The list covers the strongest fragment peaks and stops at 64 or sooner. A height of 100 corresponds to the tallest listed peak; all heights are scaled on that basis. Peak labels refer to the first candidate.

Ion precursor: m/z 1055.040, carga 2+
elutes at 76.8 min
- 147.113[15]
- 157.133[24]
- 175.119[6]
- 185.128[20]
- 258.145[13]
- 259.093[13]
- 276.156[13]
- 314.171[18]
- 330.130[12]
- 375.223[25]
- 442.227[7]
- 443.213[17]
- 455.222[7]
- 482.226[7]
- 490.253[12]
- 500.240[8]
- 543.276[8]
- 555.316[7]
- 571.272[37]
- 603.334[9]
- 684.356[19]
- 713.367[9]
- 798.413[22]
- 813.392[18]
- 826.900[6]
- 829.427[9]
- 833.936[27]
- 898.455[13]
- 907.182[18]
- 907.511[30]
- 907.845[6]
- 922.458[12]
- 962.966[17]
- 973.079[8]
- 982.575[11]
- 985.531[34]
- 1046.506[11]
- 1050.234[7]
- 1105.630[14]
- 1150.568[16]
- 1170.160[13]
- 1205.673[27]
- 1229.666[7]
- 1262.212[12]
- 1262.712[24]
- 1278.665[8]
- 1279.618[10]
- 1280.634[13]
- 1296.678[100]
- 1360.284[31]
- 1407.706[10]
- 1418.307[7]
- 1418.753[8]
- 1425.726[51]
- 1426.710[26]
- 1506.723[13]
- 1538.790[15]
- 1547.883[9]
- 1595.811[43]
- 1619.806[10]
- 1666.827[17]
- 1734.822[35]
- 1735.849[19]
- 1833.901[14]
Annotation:
mz,ion
147.11,y1 +K
276.16,y2 +E
375.22,y3 +V
490.25,y4 +D
603.33,y5 +I
829.43,y7 +PE
985.53,y8 +R
1296.68,y11 +PVD
1425.73,y12 +E
713.37,y12++
1538.79,y13 +I
1595.81,y14 +G
798.41,y14++
833.94,y15++ +A
898.46,y16++ +E
962.97,y17++ +E
185.13,b2 +AI
314.17,b3 +E
443.21,b4 +E
571.27,b6 +AG
684.36,b7 +I
813.39,b8 +E
1280.63,b12
1506.72,b14 +PE
1619.81,b15 +I
1734.82,b16 +D
1833.90,b17 +V
258.15,y2-H2O
1278.67,y11-H2O
1407.71,y12-H2O
157.13,a2
543.28,a6
1046.51,parent-NH3++
259.09,internal EE
330.13,internal EEA
Candidates, best first:
1. AIEEAGIEPVDRPEIDVEK, 99%
PTMs: none
Explained intensity: 66%
Bond coverage: 14 of 18
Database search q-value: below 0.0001
Taxon: Bacillus atrophaeus
Neutral mass: 2108.065 Da

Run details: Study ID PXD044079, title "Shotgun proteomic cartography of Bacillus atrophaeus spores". The sample originates from Bacillus atrophaeus ATCC 9372. Conditions of this sample: strain: ATCC 9372; material: spores; extract: SDS-PAGE single band, trypsin digest. Peptides were produced with trypsin as the protease. Data acquired on Q Exactive HF.